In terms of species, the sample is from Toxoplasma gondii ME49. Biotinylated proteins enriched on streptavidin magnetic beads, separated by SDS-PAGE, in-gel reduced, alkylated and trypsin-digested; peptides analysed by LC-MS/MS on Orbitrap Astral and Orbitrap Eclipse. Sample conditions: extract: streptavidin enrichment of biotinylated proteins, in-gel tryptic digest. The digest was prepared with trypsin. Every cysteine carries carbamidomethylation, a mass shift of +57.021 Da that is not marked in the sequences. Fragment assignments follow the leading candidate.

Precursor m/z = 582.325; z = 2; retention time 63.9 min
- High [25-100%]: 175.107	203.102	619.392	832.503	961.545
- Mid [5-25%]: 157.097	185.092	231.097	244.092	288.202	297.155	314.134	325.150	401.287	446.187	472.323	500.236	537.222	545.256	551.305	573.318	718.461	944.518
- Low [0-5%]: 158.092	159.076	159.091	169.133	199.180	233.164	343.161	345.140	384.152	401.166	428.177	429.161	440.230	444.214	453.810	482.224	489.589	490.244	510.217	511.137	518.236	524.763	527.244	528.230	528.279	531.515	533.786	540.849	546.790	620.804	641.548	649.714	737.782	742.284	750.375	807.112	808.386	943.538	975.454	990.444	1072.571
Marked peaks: 619.392 (y5+), 961.545 (y8+), 832.503 (y7+), 175.107 (a2+), 203.102 (b2+), 472.323 (y4+), 718.461 (y6+), 185.092 (b2-H2O+), 401.287 (y3+), 573.318 (precursor-H2O++), 545.256 (b5+), 944.518 (y8-NH3+), 244.092 (int. EN), 288.202 (y2+), 446.187 (b4+), 314.134 (b3-H2O+), 231.097 (int. TE), 325.150 (int. ENV-H2O), 528.230 (b5-NH3+), 343.161 (int. ENV), 345.140 (int. TEN), 429.161 (b4-NH3+), 943.538 (y8-H2O+), 428.177 (b4-H2O+), 158.092 (y1-NH3+), 527.244 (b5-H2O+)
Matches: {"TTENVFALLR": "99%"}
Molecular formula: C52H86N14O16
Calculated monoisotopic mass: 1162.6346 Da
Intensity explained: 77%
Protein: MA3 domain-containing protein (TGME49_286750, A0A125YUI4)
Position in protein: 451-460
Protein's organism: Toxoplasma gondii
Precursor neutral mass: 1162.635 Da